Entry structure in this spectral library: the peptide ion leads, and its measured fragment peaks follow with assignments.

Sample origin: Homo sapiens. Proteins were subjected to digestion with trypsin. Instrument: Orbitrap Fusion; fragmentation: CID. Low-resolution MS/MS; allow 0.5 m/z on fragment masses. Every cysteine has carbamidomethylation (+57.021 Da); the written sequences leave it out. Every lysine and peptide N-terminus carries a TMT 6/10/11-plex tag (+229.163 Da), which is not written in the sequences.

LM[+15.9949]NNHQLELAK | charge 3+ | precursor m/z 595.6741
376.4 10 y1
405.6 4
414.3 2
428.4 3
437.0 3
441.0 6
447.3 7 y2
452.2 2
457.0 2
460.4 3
465.6 6
466.9 2
474.4 3
478.5 2
484.0 3
489.4 4
492.6 16 b6++
517.0 2
521.7 6
522.5 11
530.9 2
531.9 3
540.3 2
542.5 7
544.4 2
546.4 4
549.2 8 b7++
555.3 2
559.5 2
560.7 11
564.2 5
565.6 3
569.2 13
571.3 2
572.3 2
573.4 3
574.8 100
576.4 7
578.1 7
580.1 10
581.5 7
584.2 12
585.5 3
587.1 14
590.0 5
604.8 2
613.5 11 b8++
615.3 3
647.4 3
660.9 37 b9-H2O++
670.2 9 b9++
689.4 6 y4
690.3 2 y4 M+1
705.8 4
718.2 2
775.4 3
783.3 2
798.4 2
802.4 6
803.4 2
806.9 3
815.0 10
816.5 3
855.3 2
Probability correct: 0.95

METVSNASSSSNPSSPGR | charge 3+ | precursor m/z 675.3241
300.7 5 y6++
329.2 53 y3
330.1 8
345.7 6
416.2 17 y4
437.5 9
446.5 6
473.0 6
481.9 50 b7++
503.3 7 y5
516.3 10
516.9 5
525.4 28 b8++
550.9 15
559.9 31 b9-H2O++
569.0 5 b9++
594.5 18
600.3 83 y6
601.3 17 y6 M+1
603.4 43 b10-H2O++
612.6 8
621.5 8
622.2 5
629.3 5
632.4 5
633.5 5
638.0 20
640.0 17
643.4 47
647.0 32 b11-H2O++
651.3 9
653.9 41
657.6 56
659.4 5
661.2 5
663.6 100
666.6 44
686.1 5
690.3 23 b4
694.7 8
695.5 8
703.5 10
704.2 14
712.9 11 b12++
714.2 17 y7
761.5 10 b13++
777.2 7 b5
795.9 10 b14-H2O++
801.2 13
804.9 18 b14++
821.7 5
825.4 7
830.8 28
839.7 64 b15-H2O++
848.1 8
848.7 13 b15++
888.1 9 b16-H2O++
891.3 8 b6
962.4 22 b7
975.1 7
1049.4 13 b8
1062.1 5
1424.6 13 b12
1425.6 6 b12 M+1
Probability correct: 0.99

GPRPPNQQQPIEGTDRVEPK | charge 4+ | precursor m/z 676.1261
230.4 3
376.5 4
417.0 4
421.0 2
429.8 21
473.5 18 y2
474.8 6
498.5 2
523.6 5
539.1 4
544.1 2
553.3 6
561.9 3
566.4 24
570.4 6
584.4 3 y3-H2O
603.1 9
611.0 3
617.3 21 b9++
620.0 5
630.9 5
641.3 8
644.6 14
646.6 2
655.0 8
656.4 2
658.7 5
660.7 30
662.4 3
665.4 7 b10++
667.9 9 b16+++
687.0 2 y10++
690.6 9
691.9 2
701.2 6
708.3 3
711.9 12
722.3 13 b11++
729.5 2
735.7 30 y11++
744.1 27 b18+++
761.4 2
772.8 3
776.2 2
778.0 2
782.6 10
786.9 27 b12++
791.3 7
799.7 4
806.2 6
815.2 3
825.2 10
827.7 2
828.9 2
831.4 2
837.4 2
843.7 19
849.5 100
855.0 3
865.9 2
923.2 17 b15++
936.2 2
976.2 3
992.7 3
Probability correct: 0.99

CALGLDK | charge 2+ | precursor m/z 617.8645
230.2 12
376.3 31 y1
377.2 4 y1 M+1
390.3 8 b1
433.1 5 a2
461.3 7 b2
491.4 4 y2
504.3 6
505.3 7
515.0 4
531.4 13
540.4 4
544.4 5
546.6 9
558.3 4
560.0 6
564.6 11
566.0 10
572.4 5
574.3 11 b3
575.4 7
576.4 5
582.2 14
583.1 12
585.9 100
587.9 56
591.2 14
593.2 5
596.6 48
598.1 12
600.1 19
601.4 10
602.6 16
603.5 7
604.2 7 y3
605.3 6
606.3 14
607.2 5
609.2 41 precursor-H2O++
611.7 8
612.4 6
631.5 6
660.0 4
661.3 11 y4
730.2 7
731.6 7
739.4 4
744.4 5 b5
774.4 9 y5
791.2 4
839.1 6
840.0 5
845.4 10 y6
847.5 11
848.2 6
849.1 14
859.3 28 b6
860.4 4 b6 M+1
1005.4 7
1076.3 13
1077.2 18
1078.2 11
1079.2 10
1080.3 11
Probability correct: 0.99

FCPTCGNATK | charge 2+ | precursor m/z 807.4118
230.2 9
349.4 10 a1
376.3 25 y1
377.3 36 b1
378.2 9 b1 M+1
477.4 18 y2
478.3 6 y2 M+1
509.3 22 a2
510.3 10
537.3 47 b2
538.2 23
547.2 7
548.4 13 y3
619.7 15
661.9 15
663.3 6
693.9 8
719.4 25 y5
720.4 14 y5 M+1
729.4 8
730.5 8
735.3 10 b4
736.4 9
754.2 12
762.3 25
765.3 9
766.9 7
771.6 7
772.5 8
774.7 7
775.8 21
777.0 33
781.9 78
784.9 26
786.2 90
790.0 31
791.7 32
792.6 19
794.1 7
799.1 62
879.2 14
880.2 13
896.1 12
962.4 8 y7-H2O
1066.1 6
1067.3 14
1077.2 45
1078.4 100
1125.6 7
1137.2 8
1138.2 15
1221.2 8
1237.3 19
1238.3 57
1239.3 29
1257.3 7
1270.4 16
1385.5 27
1455.9 10
1456.7 44
1457.6 49
1458.7 30
1459.7 38
1460.7 45
Probability correct: 0.99